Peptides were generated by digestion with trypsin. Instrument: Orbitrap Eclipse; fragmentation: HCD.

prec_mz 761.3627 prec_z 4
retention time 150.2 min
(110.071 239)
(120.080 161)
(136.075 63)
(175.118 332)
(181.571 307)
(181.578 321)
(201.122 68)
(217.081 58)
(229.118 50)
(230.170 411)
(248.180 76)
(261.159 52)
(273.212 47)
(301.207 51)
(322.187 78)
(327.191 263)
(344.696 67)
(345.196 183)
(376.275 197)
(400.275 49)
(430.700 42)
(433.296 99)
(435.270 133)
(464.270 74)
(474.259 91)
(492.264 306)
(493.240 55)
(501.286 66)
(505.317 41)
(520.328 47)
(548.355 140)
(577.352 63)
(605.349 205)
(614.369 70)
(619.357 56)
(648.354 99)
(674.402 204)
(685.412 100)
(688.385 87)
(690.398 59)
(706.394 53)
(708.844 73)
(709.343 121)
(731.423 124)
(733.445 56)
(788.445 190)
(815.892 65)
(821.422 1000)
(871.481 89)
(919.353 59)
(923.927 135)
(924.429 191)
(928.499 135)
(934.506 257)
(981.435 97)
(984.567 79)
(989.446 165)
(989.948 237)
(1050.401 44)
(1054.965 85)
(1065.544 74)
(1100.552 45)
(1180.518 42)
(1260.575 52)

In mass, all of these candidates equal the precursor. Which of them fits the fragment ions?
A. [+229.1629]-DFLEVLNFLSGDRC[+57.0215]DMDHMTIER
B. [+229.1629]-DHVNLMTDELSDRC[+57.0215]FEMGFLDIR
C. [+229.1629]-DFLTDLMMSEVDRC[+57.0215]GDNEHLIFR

C ([+229.1629]-DFLTDLMMSEVDRC[+57.0215]GDNEHLIFR). Ion types: b and y; matched: 4 for A, 2 for B and 20 for C.

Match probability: 0.99
Peaks accounted for:
mz,ion
175.118,y1+
322.187,y2+
435.270,y3+
548.355,y4+
685.412,y5+
928.499,y7+
1100.552,y9+
1260.575,y10+
708.844,y11++
815.892,y13++
923.927,y15++
989.446,y16++
1054.965,y17++
345.196,b1+
492.264,b2+
605.349,b3+
706.394,b4+
821.422,b5+
934.506,b6+
1065.544,b7+
474.259,b2-H2O+
688.385,b4-H2O+
464.270,a2+
577.352,a3+
201.122,internal DL-CO
217.081,internal TD
229.118,internal DL
261.159,internal FL
110.071,Imm-H
120.080,Imm-F
230.170,tag ion
709.343,y11++ isotope
924.429,y15++ isotope
989.948,y16++ isotope